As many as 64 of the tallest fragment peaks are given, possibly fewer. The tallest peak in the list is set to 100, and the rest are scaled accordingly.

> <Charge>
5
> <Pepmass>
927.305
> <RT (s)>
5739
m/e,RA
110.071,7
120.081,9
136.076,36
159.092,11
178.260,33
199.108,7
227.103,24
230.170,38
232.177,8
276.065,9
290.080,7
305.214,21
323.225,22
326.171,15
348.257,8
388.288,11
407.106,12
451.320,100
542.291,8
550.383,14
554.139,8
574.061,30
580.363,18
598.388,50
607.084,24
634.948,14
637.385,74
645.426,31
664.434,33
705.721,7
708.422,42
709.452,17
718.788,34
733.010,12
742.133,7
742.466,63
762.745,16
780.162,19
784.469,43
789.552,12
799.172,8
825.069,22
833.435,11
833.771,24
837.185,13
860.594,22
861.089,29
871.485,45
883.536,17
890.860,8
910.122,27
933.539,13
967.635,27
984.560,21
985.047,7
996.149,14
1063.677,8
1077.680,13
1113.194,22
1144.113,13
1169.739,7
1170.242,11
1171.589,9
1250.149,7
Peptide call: (+304.21)-VK(+304.21)K(+304.21)PVIAAVN(+0.98)GYALGGGC(+57.02)ELAMM(+15.99)C(+57.02)DIIYAGEK(+304.21)
Confidence in the match: low, 50%
Alternatives: (+304.21)-VK(+304.21)K(+304.21)PVIAAVN(+0.98)GYALGGGC(+57.02)ELAM(+15.99)MC(+57.02)DIIYAGEK(+304.21) - low, 45%
Too few site-determining ions to place the modification firmly.
From protein: Enoyl-CoA hydratase, mitochondrial (Echs1, Q8BH95) | Measured neutral mass: 4631.489 Da
What each peak is for the leading candidate:
Y immonium 136.08
internal C(+57.02)D 276.07
internal C(+57.02)E 290.08
tag ion 305.21
y1 451.32
b7^3 550.38
internal MM(+15.99)C(+57.02)D 554.14
b8^3 574.06
y2 580.36
b9^3 607.08
b3^2 634.95
y3 637.39
b10^3 645.43
b11^3 664.43
y4 708.42
b12^3 718.79
b5^2 733.01
b13^3 742.47
b14^3 780.16
b6^2 789.55
b15^3 799.17
b7^2 825.07
b17^3 837.19
b8^2 860.59
b8^2+i 861.09
y5 871.49
b9^2 910.12
b19^3 933.54
b10^2 967.64
y6 984.56
b11^2 996.15
b12^2 1077.68
b13^2 1113.19
b14^2 1169.74
b14^2+i 1170.24

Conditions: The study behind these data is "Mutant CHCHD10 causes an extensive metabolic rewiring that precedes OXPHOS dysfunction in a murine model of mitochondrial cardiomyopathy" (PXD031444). The analysed material came from Mus musculus. Sample conditions: material: heart. Digestion enzyme: trypsin. The instrument was Orbitrap Fusion Lumos, and the fragmentation method was HCD.